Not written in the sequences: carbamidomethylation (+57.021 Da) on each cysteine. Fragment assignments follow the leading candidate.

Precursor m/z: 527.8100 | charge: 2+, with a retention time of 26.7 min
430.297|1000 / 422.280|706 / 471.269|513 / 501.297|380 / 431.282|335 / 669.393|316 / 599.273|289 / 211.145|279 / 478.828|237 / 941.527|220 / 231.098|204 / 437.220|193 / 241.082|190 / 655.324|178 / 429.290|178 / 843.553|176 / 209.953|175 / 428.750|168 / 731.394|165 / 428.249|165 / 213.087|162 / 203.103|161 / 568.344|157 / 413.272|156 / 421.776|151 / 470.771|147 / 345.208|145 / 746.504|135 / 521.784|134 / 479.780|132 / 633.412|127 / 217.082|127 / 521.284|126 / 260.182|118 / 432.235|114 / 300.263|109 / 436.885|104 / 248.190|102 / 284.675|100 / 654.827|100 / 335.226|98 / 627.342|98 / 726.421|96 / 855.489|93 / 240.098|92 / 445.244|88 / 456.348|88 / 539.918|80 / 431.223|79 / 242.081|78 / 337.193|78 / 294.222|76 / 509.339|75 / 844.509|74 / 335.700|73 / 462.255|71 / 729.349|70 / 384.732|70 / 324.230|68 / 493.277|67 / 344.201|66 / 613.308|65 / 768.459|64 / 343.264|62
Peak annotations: 335.226 (y3), 599.273 (y5), 731.394 (y6), 941.527 (y8), 471.269 (y8(2+)), 211.145 (b2), 324.230 (b3), 456.348 (b4), 501.297 (y5-H3PO4), 633.412 (y6-H3PO4), 746.504 (y7-H3PO4), 843.553 (y8-H3PO4), 422.280 (y8-H3PO4(2+)), 478.828 (precursor-H3PO4(2+)), 343.264 (internal PLK(+4))
Suggested sequence: IPLK(+4)PS(ph)PSK(+4) [likely, 80%] / IPLK(+4)PSPS(ph)K(+4) [long shot, 15%]
Positional isomers that this scan does not fully resolve.
Precursor neutral mass: 1053.605 Da

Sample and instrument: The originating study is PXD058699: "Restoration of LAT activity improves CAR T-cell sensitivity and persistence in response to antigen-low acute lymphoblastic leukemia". Sample: Homo sapiens. The sample: strain: Jurkat (CD22BBz CAR clone) co-incubated with NALM6; material: cells; time: 15 min co-incubation; extract: phosphopeptides (TiO2 and Fe-NTA enrichment); fraction: high pH fraction 5. The enzyme used for digestion was trypsin. Tandem mass spectra were obtained on Q Exactive HF-X by means of HCD fragmentation.